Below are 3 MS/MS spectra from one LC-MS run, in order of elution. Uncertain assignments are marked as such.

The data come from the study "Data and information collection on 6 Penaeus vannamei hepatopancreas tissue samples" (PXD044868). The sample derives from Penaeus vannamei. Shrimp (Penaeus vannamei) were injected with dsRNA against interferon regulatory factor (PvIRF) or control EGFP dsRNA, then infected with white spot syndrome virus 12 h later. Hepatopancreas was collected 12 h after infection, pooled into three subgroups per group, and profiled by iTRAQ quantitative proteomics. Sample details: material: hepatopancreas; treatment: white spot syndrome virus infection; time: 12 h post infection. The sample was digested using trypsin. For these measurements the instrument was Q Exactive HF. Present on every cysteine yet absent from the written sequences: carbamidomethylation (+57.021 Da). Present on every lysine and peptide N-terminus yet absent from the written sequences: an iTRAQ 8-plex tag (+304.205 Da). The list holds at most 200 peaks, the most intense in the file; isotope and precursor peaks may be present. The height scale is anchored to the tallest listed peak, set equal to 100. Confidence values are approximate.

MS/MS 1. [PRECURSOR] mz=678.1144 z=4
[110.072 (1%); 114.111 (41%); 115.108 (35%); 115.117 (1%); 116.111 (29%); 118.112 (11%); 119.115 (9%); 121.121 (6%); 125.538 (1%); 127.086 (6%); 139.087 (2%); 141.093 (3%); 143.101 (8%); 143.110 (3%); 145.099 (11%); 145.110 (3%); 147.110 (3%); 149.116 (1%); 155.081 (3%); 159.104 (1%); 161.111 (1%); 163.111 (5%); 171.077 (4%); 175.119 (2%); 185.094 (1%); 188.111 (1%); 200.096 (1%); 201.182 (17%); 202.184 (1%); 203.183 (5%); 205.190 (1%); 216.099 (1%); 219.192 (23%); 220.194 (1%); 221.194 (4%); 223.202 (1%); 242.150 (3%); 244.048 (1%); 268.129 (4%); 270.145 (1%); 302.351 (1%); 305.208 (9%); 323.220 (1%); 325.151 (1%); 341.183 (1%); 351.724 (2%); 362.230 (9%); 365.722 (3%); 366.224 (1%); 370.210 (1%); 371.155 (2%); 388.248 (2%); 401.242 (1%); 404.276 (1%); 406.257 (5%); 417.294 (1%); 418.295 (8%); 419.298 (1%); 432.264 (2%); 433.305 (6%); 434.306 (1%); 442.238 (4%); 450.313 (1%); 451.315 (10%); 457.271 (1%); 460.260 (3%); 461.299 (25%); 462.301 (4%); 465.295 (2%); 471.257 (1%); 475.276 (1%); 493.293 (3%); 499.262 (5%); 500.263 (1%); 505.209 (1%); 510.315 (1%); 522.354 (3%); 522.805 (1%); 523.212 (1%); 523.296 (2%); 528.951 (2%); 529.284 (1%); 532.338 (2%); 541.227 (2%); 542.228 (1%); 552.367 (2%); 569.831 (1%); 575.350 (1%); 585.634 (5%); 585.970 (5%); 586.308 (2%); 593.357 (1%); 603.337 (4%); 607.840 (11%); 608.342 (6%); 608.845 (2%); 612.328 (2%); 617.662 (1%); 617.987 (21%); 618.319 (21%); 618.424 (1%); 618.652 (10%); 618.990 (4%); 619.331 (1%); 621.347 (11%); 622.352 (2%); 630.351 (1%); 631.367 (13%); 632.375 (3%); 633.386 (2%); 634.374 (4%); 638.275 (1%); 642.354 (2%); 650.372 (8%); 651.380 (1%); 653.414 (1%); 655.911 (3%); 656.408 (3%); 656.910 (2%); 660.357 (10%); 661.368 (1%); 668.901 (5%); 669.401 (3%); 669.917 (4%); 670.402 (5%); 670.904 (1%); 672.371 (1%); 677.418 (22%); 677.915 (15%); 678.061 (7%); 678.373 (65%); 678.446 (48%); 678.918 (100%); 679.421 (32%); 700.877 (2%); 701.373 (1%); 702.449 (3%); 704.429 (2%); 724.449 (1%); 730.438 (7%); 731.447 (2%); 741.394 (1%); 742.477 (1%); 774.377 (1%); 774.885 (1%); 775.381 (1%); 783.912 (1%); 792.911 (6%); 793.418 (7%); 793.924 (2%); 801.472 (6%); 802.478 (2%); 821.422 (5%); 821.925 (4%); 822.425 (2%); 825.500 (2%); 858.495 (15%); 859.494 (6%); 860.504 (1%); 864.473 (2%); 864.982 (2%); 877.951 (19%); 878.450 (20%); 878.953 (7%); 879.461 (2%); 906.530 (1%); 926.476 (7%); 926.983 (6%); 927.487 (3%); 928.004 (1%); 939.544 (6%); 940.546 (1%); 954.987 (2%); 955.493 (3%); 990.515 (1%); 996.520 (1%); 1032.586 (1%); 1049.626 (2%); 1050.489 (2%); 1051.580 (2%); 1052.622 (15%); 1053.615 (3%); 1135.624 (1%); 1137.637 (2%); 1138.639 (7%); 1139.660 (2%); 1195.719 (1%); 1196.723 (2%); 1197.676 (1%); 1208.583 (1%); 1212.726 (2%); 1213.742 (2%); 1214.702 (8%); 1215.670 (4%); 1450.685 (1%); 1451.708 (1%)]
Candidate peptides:
* GVP(ox)GVAGPP(ox)GPSGEP(ox)GP(ox)KGPP(ox)GR - 0.70
Assigned peaks: [(114.111, "reporter ion"), (115.108, "reporter ion"), (116.111, "reporter ion"), (461.299, "b2+"), (618.319, "y16+++ M+1"), (617.987, "y16+++"), (878.450, "y15++ M+1"), (877.951, "y15++"), (858.495, "b7+"), (631.367, "b4+"), (118.112, "reporter ion"), (607.840, "y9++"), (618.652, "y16+++ M+2"), (119.115, "reporter ion"), (362.230, "b1+"), (305.208, "cleaved tag"), (730.438, "b5+"), (926.476, "y16++"), (878.953, "y15++ M+2"), (793.418, "y13++ M+1"), (608.342, "y9++ M+1"), (926.983, "y16++ M+1"), (121.121, "reporter ion"), (792.911, "y13++"), (433.305, "a2+"), (859.494, "b7+ M+1"), (801.472, "b6+"), (821.422, "y14++"), (499.262, "y5+"), (585.970, "y15+++ M+1"), (585.634, "y15+++"), (618.990, "y16+++ M+3"), (462.301, "b2+ M+1"), (821.925, "y14++ M+1"), (268.129, "internal GPP(ox)"), (442.238, "y4+"), (632.375, "b4+ M+1"), (927.487, "y16++ M+2"), (955.493, "y17++ M+1"), (586.308, "y15+++ M+2"), (879.461, "y15++ M+3"), (802.478, "b6+ M+1"), (793.924, "y13++ M+2"), (608.845, "y9++ M+2"), (731.447, "b5+ M+1"), (954.987, "y17++"), (528.951, "y13+++"), (175.119, "y1+"), (371.155, "internal PSGE"), (822.425, "y14++ M+2"), (700.877, "y11++"), (701.373, "y11++ M+1"), (529.284, "y13+++ M+1"), (522.805, "y7++"), (434.306, "a2+ M+1"), (270.145, "internal VP(ox)G"), (860.504, "b7+ M+2"), (341.183, "internal P(ox)GVA"), (783.912, "y13-H2O++"), (990.515, "y18++"), (325.151, "internal GPP(ox)G"), (672.371, "y10++"), (115.117, "reporter ion"), (500.263, "y5+ M+1")]

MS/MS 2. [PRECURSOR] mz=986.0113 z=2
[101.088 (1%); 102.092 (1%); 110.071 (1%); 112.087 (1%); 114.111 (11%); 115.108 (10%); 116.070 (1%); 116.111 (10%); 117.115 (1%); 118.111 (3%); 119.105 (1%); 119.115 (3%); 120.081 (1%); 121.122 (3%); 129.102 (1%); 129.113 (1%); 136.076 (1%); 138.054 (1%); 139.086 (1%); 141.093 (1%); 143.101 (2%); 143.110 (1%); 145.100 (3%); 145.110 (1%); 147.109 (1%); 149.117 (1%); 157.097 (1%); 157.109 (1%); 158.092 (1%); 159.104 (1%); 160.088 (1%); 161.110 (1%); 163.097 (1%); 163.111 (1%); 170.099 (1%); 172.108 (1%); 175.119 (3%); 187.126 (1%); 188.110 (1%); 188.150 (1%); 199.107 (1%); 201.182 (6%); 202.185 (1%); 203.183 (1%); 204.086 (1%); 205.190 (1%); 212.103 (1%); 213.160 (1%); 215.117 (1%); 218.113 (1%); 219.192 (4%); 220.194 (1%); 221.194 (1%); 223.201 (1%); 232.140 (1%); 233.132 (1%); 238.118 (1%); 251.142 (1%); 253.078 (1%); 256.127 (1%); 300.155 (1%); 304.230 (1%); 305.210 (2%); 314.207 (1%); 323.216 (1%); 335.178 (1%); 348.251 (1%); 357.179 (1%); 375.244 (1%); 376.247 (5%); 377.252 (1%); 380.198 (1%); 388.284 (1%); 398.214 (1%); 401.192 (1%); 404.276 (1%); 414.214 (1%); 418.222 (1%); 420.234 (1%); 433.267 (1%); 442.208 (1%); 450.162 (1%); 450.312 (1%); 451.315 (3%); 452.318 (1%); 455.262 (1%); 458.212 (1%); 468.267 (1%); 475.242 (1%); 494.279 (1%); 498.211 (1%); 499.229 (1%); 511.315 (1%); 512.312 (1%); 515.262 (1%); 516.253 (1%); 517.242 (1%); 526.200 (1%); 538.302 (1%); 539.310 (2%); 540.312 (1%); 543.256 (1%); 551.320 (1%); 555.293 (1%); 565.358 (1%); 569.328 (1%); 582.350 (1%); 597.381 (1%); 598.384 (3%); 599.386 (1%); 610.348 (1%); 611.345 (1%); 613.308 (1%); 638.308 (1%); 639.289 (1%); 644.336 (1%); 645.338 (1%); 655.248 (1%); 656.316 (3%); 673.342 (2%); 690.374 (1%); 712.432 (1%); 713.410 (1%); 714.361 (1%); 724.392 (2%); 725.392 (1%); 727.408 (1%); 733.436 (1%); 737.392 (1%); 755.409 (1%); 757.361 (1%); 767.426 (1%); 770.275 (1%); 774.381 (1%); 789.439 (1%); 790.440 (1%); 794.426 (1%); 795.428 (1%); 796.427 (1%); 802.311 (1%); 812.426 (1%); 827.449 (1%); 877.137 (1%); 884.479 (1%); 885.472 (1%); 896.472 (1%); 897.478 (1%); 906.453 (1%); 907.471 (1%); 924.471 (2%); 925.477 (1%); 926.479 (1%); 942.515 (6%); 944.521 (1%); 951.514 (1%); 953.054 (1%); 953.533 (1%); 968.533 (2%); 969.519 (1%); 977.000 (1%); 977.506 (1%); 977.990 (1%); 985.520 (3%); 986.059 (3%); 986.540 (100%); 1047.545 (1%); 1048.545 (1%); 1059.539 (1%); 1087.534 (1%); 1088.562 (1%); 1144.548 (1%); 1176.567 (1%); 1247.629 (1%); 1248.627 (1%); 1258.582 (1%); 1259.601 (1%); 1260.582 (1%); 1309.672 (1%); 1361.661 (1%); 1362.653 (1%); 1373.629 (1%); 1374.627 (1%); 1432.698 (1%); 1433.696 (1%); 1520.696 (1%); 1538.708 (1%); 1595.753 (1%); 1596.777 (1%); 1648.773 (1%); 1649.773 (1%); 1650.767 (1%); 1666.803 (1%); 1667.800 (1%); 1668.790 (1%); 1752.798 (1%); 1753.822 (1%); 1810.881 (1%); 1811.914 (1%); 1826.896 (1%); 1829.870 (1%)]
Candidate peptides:
* AYANAEYGNN(deam)FK - 0.85
* AYANAEYGN(deam)NFK - 0.15
Source protein: Beta-1,3-glucan binding protein (C7M84_011250, A0A423T1V1); Residues: 1363-1374
Assigned peaks (best match): [(114.111, "reporter ion"), (116.111, "reporter ion"), (115.108, "reporter ion"), (376.247, "b1+"), (598.384, "y2+"), (121.122, "reporter ion"), (119.115, "reporter ion"), (451.315, "y1+"), (118.111, "reporter ion"), (539.310, "b2+"), (924.471, "b6+"), (305.210, "cleaved tag"), (724.392, "b4+"), (610.348, "b3+"), (136.076, "imm Y"), (795.428, "b5+"), (511.315, "a2+"), (1373.629, "b10+"), (925.477, "b6+ M+1"), (884.479, "y5+"), (1087.534, "b7+"), (1047.545, "y6+"), (599.386, "y2+ M+1"), (725.392, "b4+ M+1"), (1374.627, "b10+ M+1"), (377.252, "b1+ M+1"), (977.506, "prec-NH3++"), (713.410, "y3+"), (796.427, "b5+ M+1"), (348.251, "a1+"), (117.115, "reporter ion"), (452.318, "y1+ M+1"), (1432.698, "y10+"), (1247.629, "y8+"), (611.345, "b3+ M+1"), (540.312, "b2+ M+1"), (1595.753, "y11+"), (896.472, "a6+"), (977.000, "prec-H2O++"), (1520.696, "b11+"), (1361.661, "y9+"), (582.350, "a3+"), (1258.582, "b9+"), (926.479, "b6+ M+2"), (827.449, "y4+"), (1176.567, "y7+"), (1433.696, "y10+ M+1"), (1144.548, "b8+"), (906.453, "b6-H2O+"), (1048.545, "y6+ M+1"), (897.478, "a6+ M+1"), (119.105, "reporter ion"), (450.162, "internal YGNN(deam)"), (1248.627, "y8+ M+1"), (1059.539, "a7+"), (1362.653, "y9+ M+1")]

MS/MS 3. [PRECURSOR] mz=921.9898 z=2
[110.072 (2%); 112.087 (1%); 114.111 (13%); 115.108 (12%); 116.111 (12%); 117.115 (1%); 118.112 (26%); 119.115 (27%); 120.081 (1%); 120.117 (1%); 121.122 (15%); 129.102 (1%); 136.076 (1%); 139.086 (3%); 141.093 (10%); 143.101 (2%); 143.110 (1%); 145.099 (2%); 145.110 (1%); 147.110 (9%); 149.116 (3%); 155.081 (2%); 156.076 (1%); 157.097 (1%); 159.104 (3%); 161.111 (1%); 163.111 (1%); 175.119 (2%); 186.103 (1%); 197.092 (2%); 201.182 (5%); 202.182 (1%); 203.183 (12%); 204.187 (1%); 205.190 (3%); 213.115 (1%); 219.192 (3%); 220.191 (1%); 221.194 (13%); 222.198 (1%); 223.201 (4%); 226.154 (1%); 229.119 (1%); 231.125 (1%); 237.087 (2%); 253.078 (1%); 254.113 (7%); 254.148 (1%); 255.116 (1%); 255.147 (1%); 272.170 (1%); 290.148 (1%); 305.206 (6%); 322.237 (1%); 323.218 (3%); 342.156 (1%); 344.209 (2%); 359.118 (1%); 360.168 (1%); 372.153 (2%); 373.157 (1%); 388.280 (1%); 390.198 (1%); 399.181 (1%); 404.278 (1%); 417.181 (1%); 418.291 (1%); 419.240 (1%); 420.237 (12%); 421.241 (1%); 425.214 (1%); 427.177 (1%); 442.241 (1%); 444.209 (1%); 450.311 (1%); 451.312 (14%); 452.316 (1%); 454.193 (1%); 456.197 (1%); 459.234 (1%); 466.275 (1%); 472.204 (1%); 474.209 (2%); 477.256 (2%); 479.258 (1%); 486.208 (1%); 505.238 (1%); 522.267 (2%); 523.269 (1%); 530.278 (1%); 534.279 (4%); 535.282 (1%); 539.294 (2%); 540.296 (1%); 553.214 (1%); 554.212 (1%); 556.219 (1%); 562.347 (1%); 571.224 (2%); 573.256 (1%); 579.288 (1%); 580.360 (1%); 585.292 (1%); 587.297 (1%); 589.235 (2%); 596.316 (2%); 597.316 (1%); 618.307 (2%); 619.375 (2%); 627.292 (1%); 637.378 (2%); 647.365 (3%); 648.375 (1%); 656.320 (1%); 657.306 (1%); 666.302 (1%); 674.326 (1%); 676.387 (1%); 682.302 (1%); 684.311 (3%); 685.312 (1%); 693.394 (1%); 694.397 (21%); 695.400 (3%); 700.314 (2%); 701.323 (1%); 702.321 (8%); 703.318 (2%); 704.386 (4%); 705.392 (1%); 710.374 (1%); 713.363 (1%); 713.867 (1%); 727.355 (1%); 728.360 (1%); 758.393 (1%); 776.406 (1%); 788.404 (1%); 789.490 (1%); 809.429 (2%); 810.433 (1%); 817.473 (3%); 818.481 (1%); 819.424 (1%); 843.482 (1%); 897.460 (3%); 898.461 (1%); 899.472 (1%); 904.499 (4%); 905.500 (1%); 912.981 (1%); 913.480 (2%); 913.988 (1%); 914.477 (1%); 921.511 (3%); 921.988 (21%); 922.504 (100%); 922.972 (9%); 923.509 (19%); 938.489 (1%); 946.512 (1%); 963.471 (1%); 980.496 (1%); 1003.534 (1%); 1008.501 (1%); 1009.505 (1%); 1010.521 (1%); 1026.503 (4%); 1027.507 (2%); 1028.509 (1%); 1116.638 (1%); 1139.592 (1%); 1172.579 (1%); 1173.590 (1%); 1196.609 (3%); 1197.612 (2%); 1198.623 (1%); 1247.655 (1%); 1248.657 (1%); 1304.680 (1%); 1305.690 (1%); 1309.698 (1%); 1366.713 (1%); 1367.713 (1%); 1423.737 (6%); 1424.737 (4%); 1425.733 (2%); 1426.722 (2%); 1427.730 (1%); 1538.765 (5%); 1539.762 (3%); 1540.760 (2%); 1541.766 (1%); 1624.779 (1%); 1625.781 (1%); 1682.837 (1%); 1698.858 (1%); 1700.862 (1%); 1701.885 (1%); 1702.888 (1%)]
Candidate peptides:
* DGGIGIQ(deam)GIMGPP(ox)GPR - 0.90
* DGGIGIQ(deam)GIMGP(ox)PGPR - 0.05
Source protein: Fibril-forming collagen alpha chain-like (C7M84_006818, A0A423TE44); Residues: 1370-1385
Assigned peaks (best match): [(119.115, "reporter ion"), (118.112, "reporter ion"), (921.988, "prec++"), (121.122, "reporter ion"), (114.111, "reporter ion"), (115.108, "reporter ion"), (420.237, "b1+"), (116.111, "reporter ion"), (1423.737, "y15+"), (1026.503, "y10+"), (534.279, "b3+"), (1424.737, "y15+ M+1"), (704.386, "b5+"), (1196.609, "y12+"), (647.365, "b4+"), (897.460, "y9+"), (817.473, "b6+"), (1425.733, "y15+ M+2"), (1027.507, "y10+ M+1"), (1197.612, "y12+ M+1"), (619.375, "a4+"), (596.316, "y6+"), (539.294, "y5+"), (522.267, "y5-NH3+"), (175.119, "y1+"), (477.256, "b2+"), (913.480, "prec-H2O++ M+1"), (912.981, "prec-H2O++"), (421.241, "b1+ M+1"), (898.461, "y9+ M+1"), (579.288, "y6-NH3+"), (818.481, "b6+ M+1"), (705.392, "b5+ M+1"), (1003.534, "b8+"), (727.355, "y7+"), (1198.623, "y12+ M+2"), (1139.592, "y11+"), (1309.698, "y13+"), (1366.713, "y14+"), (1304.680, "b11+"), (946.512, "b7+"), (272.170, "y2+"), (1367.713, "y14+ M+1"), (1028.509, "y10+ M+2"), (913.988, "prec-H2O++ M+2"), (648.375, "b4+ M+1"), (120.117, "reporter ion"), (597.316, "y6+ M+1"), (117.115, "reporter ion"), (535.282, "b3+ M+1"), (1247.655, "b10+"), (442.241, "y4+"), (523.269, "y5-NH3+ M+1"), (112.087, "imm R-NH3"), (255.147, "y2-NH3+"), (505.238, "y10-NH3++"), (425.214, "y4-NH3+"), (728.360, "y7+ M+1"), (1305.690, "b11+ M+1"), (540.296, "y5+ M+1"), (899.472, "y9+ M+2"), (1248.657, "b10+ M+1")]